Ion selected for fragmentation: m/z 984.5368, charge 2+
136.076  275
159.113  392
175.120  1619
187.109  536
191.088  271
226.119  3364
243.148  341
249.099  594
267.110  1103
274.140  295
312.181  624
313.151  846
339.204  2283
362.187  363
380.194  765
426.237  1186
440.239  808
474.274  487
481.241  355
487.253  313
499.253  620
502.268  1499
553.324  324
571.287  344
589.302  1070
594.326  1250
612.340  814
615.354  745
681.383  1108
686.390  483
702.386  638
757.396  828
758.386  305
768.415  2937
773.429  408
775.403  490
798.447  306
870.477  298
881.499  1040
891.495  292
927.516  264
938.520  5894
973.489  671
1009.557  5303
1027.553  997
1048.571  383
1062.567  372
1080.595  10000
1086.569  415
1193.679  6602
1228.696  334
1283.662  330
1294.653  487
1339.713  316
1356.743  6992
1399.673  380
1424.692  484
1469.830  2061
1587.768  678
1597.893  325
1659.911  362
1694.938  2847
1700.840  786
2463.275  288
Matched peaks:
- 136.076: immonium Y
- 159.113: a2
- 175.120: y1
- 187.109: b2
- 226.119: int. PQ
- 274.140: b3
- 312.181: y2
- 313.151: int. SPQ
- 339.204: int. PQL
- 426.237: int. SPQL
- 440.239: y3
- 481.241: b5-H2O
- 499.253: b5
- 502.268: int. PQLY
- 553.324: y4
- 594.326: b6-H2O
- 612.340: b6
- 615.354: int. PQLYI
- 681.383: y6
- 686.390: int. PQLYIA
- 757.396: b7-H2O
- 768.415: y7
- 775.403: b7
- 870.477: b8-H2O
- 881.499: y8
- 891.495: y17++
- 938.520: y9
- 1009.557: y10
- 1080.595: y11
- 1193.679: y12
- 1339.713: y13-NH3
- 1356.743: y13
- 1469.830: y14
- 1597.893: y15
- 1694.938: y16
Sequence: SVSPQLYIAAGISGAIQHR
Probability correct: 99%
PTMs: none
Molecular formula: C87H142N26O26
Monoisotopic mass: 1967.0589 Da
Mass error: +0.1 ppm
Intensity explained: 82%
Cleavages seen: 16 of 18
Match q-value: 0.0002
Source protein: Acryloyl-CoA reductase electron transfer subunit beta (acrA, A0ABY3ZAH2)
Protein positions: 254-272
Organism: Streptomyces rimosus
Precursor neutral mass: 1967.059 Da

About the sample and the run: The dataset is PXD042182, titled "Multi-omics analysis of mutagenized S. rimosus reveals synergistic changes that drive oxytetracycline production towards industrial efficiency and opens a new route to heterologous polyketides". This sample is of Streptomyces rimosus subsp. rimosus origin. Enzymatic digestion was performed using trypsin. Spectrometer: Q Exactive HF. Peaks come from MaxQuant's processed lists, in which most multiply charged fragments are given as 1+.